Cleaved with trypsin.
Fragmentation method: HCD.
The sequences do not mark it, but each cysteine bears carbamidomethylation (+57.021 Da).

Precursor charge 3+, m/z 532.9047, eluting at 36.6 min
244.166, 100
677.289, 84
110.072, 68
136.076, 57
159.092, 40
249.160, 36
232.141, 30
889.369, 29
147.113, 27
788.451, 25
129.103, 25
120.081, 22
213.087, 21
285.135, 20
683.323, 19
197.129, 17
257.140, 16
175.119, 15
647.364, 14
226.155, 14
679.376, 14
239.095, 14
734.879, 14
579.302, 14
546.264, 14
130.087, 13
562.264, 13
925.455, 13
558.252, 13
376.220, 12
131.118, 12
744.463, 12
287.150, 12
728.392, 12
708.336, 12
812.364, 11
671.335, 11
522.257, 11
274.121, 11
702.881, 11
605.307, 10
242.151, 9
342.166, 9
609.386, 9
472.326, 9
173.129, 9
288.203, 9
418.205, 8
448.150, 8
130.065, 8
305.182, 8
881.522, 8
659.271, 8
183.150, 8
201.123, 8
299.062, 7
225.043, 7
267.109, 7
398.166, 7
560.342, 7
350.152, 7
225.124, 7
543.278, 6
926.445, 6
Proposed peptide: FREEDPDWYDPK (99%)
Modified residues: none
Elemental formula: C73H97N17O24
Theoretical neutral mass: 1595.6892 Da
Precursor error: +1.9 ppm
Intensity explained: 42%
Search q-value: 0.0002
Assigned peaks:
mz,ion
244.166,y2
677.289,b5
136.076,imm Y
159.092,imm W
889.369,b7
147.113,y1
129.103,y1-H2O
120.081,imm F
226.155,y2-H2O
130.087,y1-NH3
562.264,b4
287.150,b2-NH3
708.336,y5
522.257,y4
342.166,y3-NH3
Apparently also in the isolation window: IQSLM[+15.9949]EHALAIAGTK (3+), giving b2 242.151, y3 305.182, y4 376.220, y6 560.342, y8 744.463, y9 881.522, b8 926.445